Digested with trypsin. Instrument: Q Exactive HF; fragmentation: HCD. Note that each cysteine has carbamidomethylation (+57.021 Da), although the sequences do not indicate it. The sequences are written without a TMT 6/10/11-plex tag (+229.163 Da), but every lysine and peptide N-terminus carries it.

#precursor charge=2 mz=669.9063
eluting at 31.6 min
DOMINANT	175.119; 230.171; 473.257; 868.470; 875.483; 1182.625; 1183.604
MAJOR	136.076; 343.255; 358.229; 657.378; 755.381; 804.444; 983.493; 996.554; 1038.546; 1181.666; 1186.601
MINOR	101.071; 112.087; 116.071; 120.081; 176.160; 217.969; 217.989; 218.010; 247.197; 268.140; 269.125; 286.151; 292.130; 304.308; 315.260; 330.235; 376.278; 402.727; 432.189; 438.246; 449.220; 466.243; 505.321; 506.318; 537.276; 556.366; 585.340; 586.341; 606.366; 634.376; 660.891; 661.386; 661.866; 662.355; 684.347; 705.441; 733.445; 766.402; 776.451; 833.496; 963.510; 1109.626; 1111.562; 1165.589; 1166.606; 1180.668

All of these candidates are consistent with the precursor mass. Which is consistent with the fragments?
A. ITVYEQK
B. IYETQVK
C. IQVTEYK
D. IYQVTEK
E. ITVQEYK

Answer D: IYQVTEK. Tally of matched b and y ions: 3 for A, 5 for B, 3 for C, 10 for D and 3 for E.

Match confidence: 0.99
Peaks accounted for:
230.171 → intact tag
343.255 → b1
136.076 → imm Y
996.554 → y6
315.260 → a1
606.366 → y3
376.278 → y1
634.376 → b3
506.318 → b2
705.441 → y4
661.386 → p-NH3 2+
833.496 → y5
733.445 → b4
660.891 → p-H2O 2+
505.321 → y2
101.071 → imm Q
Apparently also in the isolation window: QDIAFAYQR/2 at m/z 670.86, with y1 175.119, y3 466.243, b2 473.257, y4 537.276, b3 586.341, b4 657.378, y5 684.347, y6 755.381, b5 804.444, y7 868.470, b6 875.483, y8 983.493, b7 1038.546, b8 1166.606